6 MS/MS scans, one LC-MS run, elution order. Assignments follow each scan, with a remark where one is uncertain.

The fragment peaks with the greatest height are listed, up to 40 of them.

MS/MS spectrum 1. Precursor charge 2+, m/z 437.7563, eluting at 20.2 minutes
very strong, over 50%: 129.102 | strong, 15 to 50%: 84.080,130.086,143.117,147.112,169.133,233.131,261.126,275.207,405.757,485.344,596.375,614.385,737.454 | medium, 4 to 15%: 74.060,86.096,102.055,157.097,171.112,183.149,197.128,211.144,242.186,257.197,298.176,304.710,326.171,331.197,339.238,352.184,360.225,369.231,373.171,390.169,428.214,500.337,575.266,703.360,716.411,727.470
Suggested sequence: M[Oxidation]IEPIKK (confidence 0.99)
PTMs: oxidation on M1; Neutral mass: 873.498 Da
Matched peaks: 129.102: y1-H2O+, 233.131: a2+, 485.344: y4+, 147.112: y1+, 84.080: immonium K-NH3, 405.757: parent-CH4SO++, 596.375: y5-H2O+, 275.207: y2+, 130.086: y1-NH3+, 614.385: y5+, 261.126: b2+, 339.238: PIK internal, 86.096: immonium L/I, 390.169: b3+, 326.171: b3-CH4SO+, 257.197: y2-H2O+, 102.055: immonium E, 727.470: y6+, 197.128: b2-CH4SO+

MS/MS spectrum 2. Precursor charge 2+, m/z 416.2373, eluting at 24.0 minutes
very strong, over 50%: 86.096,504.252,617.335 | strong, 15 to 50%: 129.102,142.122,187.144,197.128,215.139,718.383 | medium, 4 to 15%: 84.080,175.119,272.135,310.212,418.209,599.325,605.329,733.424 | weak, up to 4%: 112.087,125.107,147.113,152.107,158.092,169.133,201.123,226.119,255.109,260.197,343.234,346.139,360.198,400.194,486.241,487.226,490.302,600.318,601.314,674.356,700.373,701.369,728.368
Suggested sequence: ITLSGANR (confidence 0.99)
PTMs: none; Neutral mass: 830.460 Da
Matched peaks: 86.096: immonium L/I, 617.335: y6+, 504.252: y5+, 187.144: a2+, 718.383: y7+, 215.139: b2+, 197.128: b2-H2O+, 175.119: y1+, 272.135: y2-NH3+, 310.212: b3-H2O+, 599.325: y6-H2O+, 400.194: y4-NH3+, 700.373: y7-H2O+, 158.092: y1-NH3+, 487.226: y5-NH3+, 486.241: y5-H2O+, 360.198: y3+, 112.087: immonium R-NH3, 201.123: LS internal

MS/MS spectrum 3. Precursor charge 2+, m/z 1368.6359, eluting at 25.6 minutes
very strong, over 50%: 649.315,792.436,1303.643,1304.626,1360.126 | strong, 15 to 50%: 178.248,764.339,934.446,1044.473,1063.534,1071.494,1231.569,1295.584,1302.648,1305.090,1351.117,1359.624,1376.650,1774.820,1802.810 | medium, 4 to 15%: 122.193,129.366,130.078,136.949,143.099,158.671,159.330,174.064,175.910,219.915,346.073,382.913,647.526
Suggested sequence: GAQEAHEAIRPTDMSAHGIDGTSQEK (confidence 0.90)
PTMs: none; Protein: DNA topoisomerase 1 (topA, A0A2D3L6X6); Neutral mass: 2735.257 Da
Matched peaks: 649.315: y6+, 1304.626: y24++, 1360.126: parent-NH3++, 1376.650: b13+, 934.446: y9+, 1359.624: parent-H2O++, 1044.473: b20++, 1063.534: b10+, 1295.584: b25++, 1802.810: b17+, 1774.820: a17+, 764.339: y7+, 1071.494: y10+, 1231.569: y23-H2O++

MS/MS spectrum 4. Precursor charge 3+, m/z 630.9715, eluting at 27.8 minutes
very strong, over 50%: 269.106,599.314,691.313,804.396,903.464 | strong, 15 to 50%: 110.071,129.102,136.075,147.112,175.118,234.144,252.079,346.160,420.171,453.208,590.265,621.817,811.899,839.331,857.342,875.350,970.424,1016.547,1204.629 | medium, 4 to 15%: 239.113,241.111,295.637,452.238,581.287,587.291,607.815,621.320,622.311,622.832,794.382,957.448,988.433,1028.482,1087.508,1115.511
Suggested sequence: MHTSETSTIVITHYDR (confidence 0.99)
PTMs: none; Protein: Fe-S cluster assembly ATPase SufC (sufC, A0A2D3NC24); Neutral mass: 1889.893 Da
Matched peaks: 903.464: y7+, 804.396: y6+, 691.313: y5+, 269.106: b2+, 590.265: y4+, 857.342: b8-H2O+, 175.118: y1+, 1016.547: y8+, 970.424: b9-H2O+, 453.208: y3+, 875.350: b8+, 1204.629: y10+, 346.160: y5++, 110.071: immonium H, 811.899: y14++, 136.075: immonium Y, 988.433: b9+, 1087.508: b10+, 295.637: y4++, 241.111: a2+, 587.291: y15+++, 452.238: y7++, 239.113: HT internal
Probable second peptide in the scan: RVEVYM[Oxidation]YASK (2+, m/z 631.31): 147.112: y1+, 234.144: y2+, 794.382: b6+, 957.448: b7+, 1028.482: b8+, 1115.511: b9+

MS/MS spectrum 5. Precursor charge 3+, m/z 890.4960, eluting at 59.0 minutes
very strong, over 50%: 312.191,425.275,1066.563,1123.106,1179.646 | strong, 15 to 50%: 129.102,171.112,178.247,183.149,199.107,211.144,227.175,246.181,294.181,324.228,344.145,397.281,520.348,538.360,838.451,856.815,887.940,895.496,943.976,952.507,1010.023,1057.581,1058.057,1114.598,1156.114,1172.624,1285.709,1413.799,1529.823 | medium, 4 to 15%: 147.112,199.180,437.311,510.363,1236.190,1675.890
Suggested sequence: TPLLLLDDIFDKLDADRVEQIVK (confidence 0.99)
PTMs: none; Protein: DNA replication and repair protein RecF (recF, A0A0S3UIG7); Neutral mass: 2668.466 Da
Matched peaks: 1066.563: y18++, 312.191: b3+, 1123.106: y19++, 425.275: b4+, 1179.646: y20++, 1010.023: y17++, 199.107: b2+, 211.144: PL internal, 324.228: PLL internal, 952.507: y16++, 171.112: a2+, 538.360: b5+, 227.175: LL internal, 183.149: PL-CO internal, 1172.624: y10+, 246.181: y2+, 838.451: y14++, 397.281: a4+, 1114.598: y19-NH3++, 1058.057: y18-NH3++, 1285.709: y11+, 1156.114: b20++, 129.102: y1-H2O+, 520.348: b5-H2O+, 344.145: LDD internal, 294.181: b3-H2O+, 1413.799: y12+, 856.815: y22+++, 1675.890: y14+, 1236.190: y21++, 510.363: a5+, 437.311: PLLL internal, 147.112: y1+, 199.180: LL-CO internal

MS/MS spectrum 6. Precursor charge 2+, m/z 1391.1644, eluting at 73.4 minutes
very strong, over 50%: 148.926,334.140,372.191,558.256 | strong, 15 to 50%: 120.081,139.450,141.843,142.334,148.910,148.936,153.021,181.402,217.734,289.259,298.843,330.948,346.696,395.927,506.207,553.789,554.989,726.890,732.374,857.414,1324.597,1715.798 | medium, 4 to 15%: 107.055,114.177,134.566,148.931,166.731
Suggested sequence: [Gln->pyro-Glu]-QLFEGLWPLPDGVSYNSYLIDDEK (confidence 0.60)
Neutral mass: 2780.314 Da
Matched peaks: 558.256: b5+, 334.140: FEG internal, 372.191: b3+, 857.414: b7+, 120.081: immonium F, 732.374: y6+, 506.207: y4+

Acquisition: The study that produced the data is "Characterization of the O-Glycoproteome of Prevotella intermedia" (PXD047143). The sample analysed here came from Prevotella intermedia ATCC 25611 = DSM 20706. Conditions of this sample: strain: ATCC 25611. Peptides were generated by digestion with trypsin. Acquisition was done on Orbitrap Fusion Lumos.